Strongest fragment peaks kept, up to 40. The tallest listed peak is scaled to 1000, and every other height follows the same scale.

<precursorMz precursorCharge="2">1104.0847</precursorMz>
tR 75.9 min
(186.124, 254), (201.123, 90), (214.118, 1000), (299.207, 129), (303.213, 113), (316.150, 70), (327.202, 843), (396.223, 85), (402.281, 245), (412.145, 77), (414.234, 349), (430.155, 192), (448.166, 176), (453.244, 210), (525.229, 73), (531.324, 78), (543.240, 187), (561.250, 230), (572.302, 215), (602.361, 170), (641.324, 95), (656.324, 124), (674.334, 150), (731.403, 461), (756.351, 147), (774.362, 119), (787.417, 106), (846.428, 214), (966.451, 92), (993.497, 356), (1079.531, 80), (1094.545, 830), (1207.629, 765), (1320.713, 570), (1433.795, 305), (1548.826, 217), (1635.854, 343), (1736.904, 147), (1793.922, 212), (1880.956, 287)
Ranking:
1. (carb)-GILSGTSDLLLTFDEAEVRK 99%
Monoisotopic mass: 2206.1481 Da | From protein: Vinculin (VCL, P18206) | Residues: 114-133 | Taxon: Homo sapiens | Neutral mass: 2206.155 Da | Order taken from the database: G1-I2, R19-K20
Assigned peaks: 186.124: a2+ | 201.123: int LS | 214.118: b2+ | 299.207: a3+ | 303.213: y2+ | 316.150: int SDL | 327.202: b3+ | 396.223: b4-H2O+ | 402.281: y3+ | 414.234: b4+ | 453.244: b5-H2O+ | 531.324: y4+ | 572.302: b6+ | 602.361: y5+ | 641.324: b7-H2O+ | 731.403: y6+ | 756.351: b8-H2O+ | 774.362: b8+ | 846.428: y7+ | 993.497: y8+ | 1094.545: y9+ | 1207.629: y10+ | 1320.713: y11+ | 1433.795: y12+ | 1548.826: y13+ | 1635.854: y14+ | 1736.904: y15+ | 1793.922: y16+ | 1880.956: y17+

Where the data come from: This one is from Homo sapiens. Sample details: clinical group: histologically normal; time: fetal; material: testis; extract: basic reversed-phase peptide fractionation; method: basic reversed-phase fractionation, LTQ Orbitrap Elite; fraction: 25. Enzyme: trypsin. Fragment ions were generated by HCD.